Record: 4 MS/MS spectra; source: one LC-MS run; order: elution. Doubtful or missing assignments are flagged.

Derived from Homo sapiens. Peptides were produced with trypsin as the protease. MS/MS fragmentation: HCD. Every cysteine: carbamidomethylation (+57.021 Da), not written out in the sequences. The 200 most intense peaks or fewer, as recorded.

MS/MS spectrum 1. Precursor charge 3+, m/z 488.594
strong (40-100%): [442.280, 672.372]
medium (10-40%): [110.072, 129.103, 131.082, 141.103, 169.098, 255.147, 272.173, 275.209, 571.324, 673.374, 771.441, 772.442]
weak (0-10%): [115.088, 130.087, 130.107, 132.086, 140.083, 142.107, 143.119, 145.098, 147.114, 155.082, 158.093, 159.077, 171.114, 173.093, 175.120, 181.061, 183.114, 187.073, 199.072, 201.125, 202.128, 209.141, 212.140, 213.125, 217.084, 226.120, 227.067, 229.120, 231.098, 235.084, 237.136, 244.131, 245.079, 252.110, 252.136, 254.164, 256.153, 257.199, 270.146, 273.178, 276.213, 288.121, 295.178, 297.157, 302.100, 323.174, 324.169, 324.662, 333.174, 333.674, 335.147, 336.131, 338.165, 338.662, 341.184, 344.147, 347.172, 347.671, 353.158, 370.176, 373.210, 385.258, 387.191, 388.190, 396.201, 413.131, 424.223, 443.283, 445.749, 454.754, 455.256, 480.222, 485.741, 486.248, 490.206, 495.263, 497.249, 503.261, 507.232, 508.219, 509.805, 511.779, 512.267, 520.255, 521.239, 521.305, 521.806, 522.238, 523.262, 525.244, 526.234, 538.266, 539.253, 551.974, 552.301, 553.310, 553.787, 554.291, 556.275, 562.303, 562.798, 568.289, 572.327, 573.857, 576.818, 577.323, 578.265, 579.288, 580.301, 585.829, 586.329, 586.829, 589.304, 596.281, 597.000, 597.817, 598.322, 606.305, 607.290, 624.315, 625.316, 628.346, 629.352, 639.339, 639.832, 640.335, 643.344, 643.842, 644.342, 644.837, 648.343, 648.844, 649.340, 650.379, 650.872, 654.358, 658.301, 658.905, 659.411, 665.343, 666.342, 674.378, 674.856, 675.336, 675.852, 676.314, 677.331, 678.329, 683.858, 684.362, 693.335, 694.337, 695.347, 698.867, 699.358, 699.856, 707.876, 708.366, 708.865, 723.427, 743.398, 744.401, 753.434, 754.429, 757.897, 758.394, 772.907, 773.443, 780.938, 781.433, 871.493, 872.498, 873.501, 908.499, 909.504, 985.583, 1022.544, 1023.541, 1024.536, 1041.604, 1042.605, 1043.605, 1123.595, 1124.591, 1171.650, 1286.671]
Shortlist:
#1 PATATNHVTEGIPR	99%
Formula: C62H102N20O21
Matched intensity: 64%
Protein match: TRAF-type zinc finger domain-containing protein 1 (TRAFD1, O14545)
Organism: Homo sapiens
Residues whose order the peaks leave open: none
Fragment matches:
m/z 110.072: imm H
m/z 141.103: a2
m/z 142.107: a2 isotope
m/z 143.119: internal GI-CO
m/z 145.098: internal AT-CO
m/z 155.082: internal AT-H2O
m/z 158.093: y1-NH3
m/z 159.077: internal EG-CO
m/z 169.098: b2
m/z 171.114: internal GI
m/z 173.093: internal AT
m/z 175.120: y1
m/z 183.114: internal VT-H2O
m/z 187.073: internal EG
m/z 201.125: internal VT
m/z 202.128: internal VT isotope
m/z 209.141: internal HV-CO
m/z 226.120: internal ATA-H2O
m/z 231.098: internal TE
m/z 237.136: internal HV
m/z 244.131: internal ATA
m/z 252.110: internal NH
m/z 252.136: b3-H2O
m/z 254.164: y2-H2O
m/z 255.147: y2-NH3
m/z 270.146: b3
m/z 272.173: y2
m/z 273.178: y2 isotope
m/z 288.121: internal TEG
m/z 323.174: b4-H2O
m/z 335.147: internal TNH-H2O
m/z 338.165: b7-H2O++
m/z 338.662: b7-NH3++
m/z 341.184: b4
m/z 347.172: b7++
m/z 347.671: b7++ isotope
m/z 353.158: internal TNH
m/z 385.258: y3
m/z 387.191: internal VTEG
m/z 424.223: b5-H2O
m/z 442.280: y4
m/z 443.283: y4 isotope
m/z 445.749: y8-H2O++
m/z 454.754: y8++
m/z 455.256: y8++ isotope
m/z 503.261: y9-NH3++
m/z 511.779: y9++
m/z 538.266: b6-H2O
m/z 539.253: b6-NH3
m/z 553.310: y5-H2O
m/z 553.787: y10-NH3++
m/z 554.291: y10-NH3++ isotope
m/z 556.275: b6
m/z 562.303: y10++
m/z 571.324: y5
m/z 572.327: y5 isotope
m/z 589.304: y11-NH3++
m/z 597.817: y11++
m/z 598.322: y11++ isotope
m/z 639.339: y12-H2O++
m/z 639.832: y12-NH3++
m/z 640.335: y12-NH3++ isotope
m/z 648.343: y12++
m/z 648.844: y12++ isotope
m/z 649.340: y12++ 2nd isotope
m/z 654.358: y6-H2O
m/z 665.343: a7
m/z 672.372: y6
m/z 673.374: y6 isotope
m/z 674.378: y6 2nd isotope
m/z 674.856: y13-H2O++
m/z 676.314: b7-NH3
m/z 683.858: y13++
m/z 684.362: y13++ isotope
m/z 693.335: b7
m/z 694.337: b7 isotope
m/z 753.434: y7-H2O
m/z 771.441: y7
m/z 772.442: y7 isotope
m/z 773.443: y7 2nd isotope
m/z 908.499: y8
m/z 909.504: y8 isotope
m/z 1022.544: y9
m/z 1023.541: y9 isotope
m/z 1024.536: y9 2nd isotope
m/z 1123.595: y10
m/z 1124.591: y10 isotope

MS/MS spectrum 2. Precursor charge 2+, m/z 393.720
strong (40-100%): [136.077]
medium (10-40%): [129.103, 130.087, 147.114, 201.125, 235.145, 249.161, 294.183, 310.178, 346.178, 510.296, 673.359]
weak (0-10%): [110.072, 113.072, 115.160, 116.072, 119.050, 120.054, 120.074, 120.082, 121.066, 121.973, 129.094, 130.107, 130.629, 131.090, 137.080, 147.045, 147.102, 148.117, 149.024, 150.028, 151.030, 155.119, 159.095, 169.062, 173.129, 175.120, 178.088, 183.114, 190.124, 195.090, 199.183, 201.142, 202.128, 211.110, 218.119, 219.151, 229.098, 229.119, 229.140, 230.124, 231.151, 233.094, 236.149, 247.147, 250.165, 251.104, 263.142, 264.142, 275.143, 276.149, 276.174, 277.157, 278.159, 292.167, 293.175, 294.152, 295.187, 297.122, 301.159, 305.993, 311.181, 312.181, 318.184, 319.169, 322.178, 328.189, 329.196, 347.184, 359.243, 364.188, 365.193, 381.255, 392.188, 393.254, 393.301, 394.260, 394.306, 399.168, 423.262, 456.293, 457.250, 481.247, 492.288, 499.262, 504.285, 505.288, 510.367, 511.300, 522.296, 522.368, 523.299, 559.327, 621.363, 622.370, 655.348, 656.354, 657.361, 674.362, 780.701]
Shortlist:
#1 IYSLYK	45%
#2 LYSLYK	45%
Fragment matches (top candidate):
m/z 129.103: y1-H2O
m/z 130.087: y1-NH3
m/z 130.107: y1-H2O isotope
m/z 131.090: y1-NH3 isotope
m/z 136.077: imm Y
m/z 137.080: imm Y isotope
m/z 147.114: y1
m/z 148.117: y1 isotope
m/z 173.129: internal SL-CO
m/z 183.114: internal SL-H2O
m/z 201.125: internal SL
m/z 202.128: internal SL isotope
m/z 233.094: internal YS-H2O
m/z 249.161: a2
m/z 250.165: a2 isotope
m/z 251.104: internal YS
m/z 277.157: b2
m/z 278.159: b2 isotope
m/z 292.167: y2-H2O
m/z 310.178: y2
m/z 311.181: y2 isotope
m/z 346.178: b3-H2O
m/z 347.184: b3-H2O isotope
m/z 364.188: b3
m/z 365.193: b3 isotope
m/z 423.262: y3
m/z 492.288: y4-H2O
m/z 510.296: y4
m/z 511.300: y4 isotope
m/z 655.348: y5-H2O
m/z 656.354: y5-H2O isotope
m/z 657.361: y5-H2O 2nd isotope
m/z 673.359: y5
m/z 674.362: y5 isotope

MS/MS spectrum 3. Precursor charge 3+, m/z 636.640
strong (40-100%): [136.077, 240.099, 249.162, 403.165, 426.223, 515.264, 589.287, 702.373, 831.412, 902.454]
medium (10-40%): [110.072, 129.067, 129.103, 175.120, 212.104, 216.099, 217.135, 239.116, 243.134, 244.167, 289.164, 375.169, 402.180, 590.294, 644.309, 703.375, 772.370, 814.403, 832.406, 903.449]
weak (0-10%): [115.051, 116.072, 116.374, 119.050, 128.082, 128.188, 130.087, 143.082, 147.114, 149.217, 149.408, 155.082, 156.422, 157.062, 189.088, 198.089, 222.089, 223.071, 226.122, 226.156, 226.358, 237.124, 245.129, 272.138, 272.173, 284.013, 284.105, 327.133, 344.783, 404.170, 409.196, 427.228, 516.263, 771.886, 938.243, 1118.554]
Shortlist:
#1 QQYIEQSQAEIYHNR selected as M+1	55%
#2 QQYIEQSQ[+0.9840]AEIYHNR	25%
#3 QQYIEQ[+0.9840]SQAEIYHNR	10%
Protein match: Complex I assembly factor TIMMDC1, mitochondrial (TIMMDC1, Q9NPL8)
Organism: Homo sapiens
Fragment matches (top candidate):
m/z 110.072: imm H
m/z 136.077: imm Y
m/z 175.120: y1
m/z 198.089: internal QS-H2O
m/z 216.099: internal QS
m/z 239.116: b2-H2O
m/z 240.099: b2-NH3
m/z 243.134: internal IE
m/z 272.138: y2-NH3
m/z 289.164: y2
m/z 402.180: b3-H2O
m/z 403.165: b3-NH3
m/z 404.170: b3-NH3 isotope
m/z 409.196: y3-NH3
m/z 426.223: y3
m/z 427.228: y3 isotope
m/z 515.264: b4-H2O
m/z 516.263: b4-H2O isotope
m/z 589.287: y4
m/z 590.294: y4 isotope
m/z 644.309: b5-H2O
m/z 702.373: y5
m/z 703.375: y5 isotope
m/z 772.370: b6-H2O
m/z 831.412: y6
m/z 902.454: y7

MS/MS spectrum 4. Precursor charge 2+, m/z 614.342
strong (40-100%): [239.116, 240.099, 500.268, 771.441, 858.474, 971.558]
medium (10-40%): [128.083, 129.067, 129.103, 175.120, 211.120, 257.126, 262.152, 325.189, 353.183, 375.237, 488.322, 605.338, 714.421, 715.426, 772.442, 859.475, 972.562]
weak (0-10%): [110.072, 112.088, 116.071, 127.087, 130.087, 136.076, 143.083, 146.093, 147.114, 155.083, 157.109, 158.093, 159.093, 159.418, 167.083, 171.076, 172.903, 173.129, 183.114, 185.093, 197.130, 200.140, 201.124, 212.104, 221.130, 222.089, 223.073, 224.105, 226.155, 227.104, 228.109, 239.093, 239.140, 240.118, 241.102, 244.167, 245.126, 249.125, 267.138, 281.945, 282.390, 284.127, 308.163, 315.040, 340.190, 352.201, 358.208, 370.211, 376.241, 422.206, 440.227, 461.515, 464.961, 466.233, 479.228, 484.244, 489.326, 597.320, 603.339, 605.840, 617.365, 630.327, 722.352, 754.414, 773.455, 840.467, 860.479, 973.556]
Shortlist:
#1 QQISGPELLSR	99%
Formula: C52H90N16O18
Matched intensity: 71%
Protein match: E3 ubiquitin-protein ligase RLIM (RLIM, Q9NVW2)
Organism: Homo sapiens
Residues whose order the peaks leave open: none
Fragment matches:
m/z 112.088: imm R-NH3
m/z 127.087: internal GP-CO
m/z 155.083: internal GP
m/z 157.109: y1-H2O
m/z 158.093: y1-NH3
m/z 173.129: internal IS-CO
m/z 175.120: y1
m/z 183.114: internal IS-H2O
m/z 201.124: internal IS
m/z 227.104: internal PE
m/z 228.109: internal PE isotope
m/z 239.116: b2-H2O
m/z 240.099: b2-NH3
m/z 240.118: b2-H2O isotope
m/z 241.102: b2-NH3 isotope
m/z 245.126: y2-NH3
m/z 257.126: b2
m/z 262.152: y2
m/z 284.127: internal GPE
m/z 340.190: internal PEL
m/z 352.201: b3-H2O
m/z 353.183: b3-NH3
m/z 358.208: y3-NH3
m/z 370.211: b3
m/z 375.237: y3
m/z 376.241: y3 isotope
m/z 488.322: y4
m/z 489.326: y4 isotope
m/z 605.338: prec-H2O++
m/z 605.840: prec-H2O++ isotope
m/z 617.365: y5
m/z 714.421: y6
m/z 715.426: y6 isotope
m/z 722.352: b7-H2O
m/z 754.414: y7-NH3
m/z 771.441: y7
m/z 772.442: y7 isotope
m/z 840.467: y8-H2O
m/z 858.474: y8
m/z 859.475: y8 isotope
m/z 860.479: y8 2nd isotope
m/z 971.558: y9
m/z 972.562: y9 isotope